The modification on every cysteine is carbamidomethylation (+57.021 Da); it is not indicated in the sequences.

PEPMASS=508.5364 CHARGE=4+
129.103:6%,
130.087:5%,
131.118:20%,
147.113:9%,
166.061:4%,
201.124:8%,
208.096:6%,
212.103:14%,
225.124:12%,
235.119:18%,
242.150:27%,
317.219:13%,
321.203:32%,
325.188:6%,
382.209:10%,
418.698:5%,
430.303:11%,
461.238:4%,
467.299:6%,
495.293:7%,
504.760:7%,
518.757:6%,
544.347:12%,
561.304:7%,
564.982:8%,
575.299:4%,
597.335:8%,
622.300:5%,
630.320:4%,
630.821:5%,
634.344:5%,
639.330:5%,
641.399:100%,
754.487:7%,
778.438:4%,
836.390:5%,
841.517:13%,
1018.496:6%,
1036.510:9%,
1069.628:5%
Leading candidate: LQPHSN[Deamidated]GKVDLSLPNIGIK
Confidence in the match: 99%
Modifications: deamidation on N6; Precursor neutral mass: 2030.116 Da; Order not fixed by the main ion series: L1-Q2, S5-V9, D10-L11, G17-I18
Peaks accounted for:
- 641.40: y6
- 321.20: y6^2
- 242.15: b2
- 235.12: internal PH
- 212.10: internal PN
- 841.52: y8
- 317.22: y3
- 225.12: b2-17
- 544.35: y5
- 430.30: y4
- 382.21: internal PNIG
- 147.11: y1
- 597.34: y17^3
- 201.12: internal LS
- 564.98: y16^3
- 754.49: y7
- 495.29: internal PNIGI
- 325.19: internal LPN
- 129.10: y1-18
- 622.30: internal PHSN[Deamidated]GK
- 1069.63: y10
- 639.33: b12^2
- 130.09: y1-17
- 630.82: b12-17^2
- 630.32: b12-18^2
- 778.44: y15^2

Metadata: Sample origin: Homo sapiens. The protease here was trypsin. The method of fragmentation was HCD.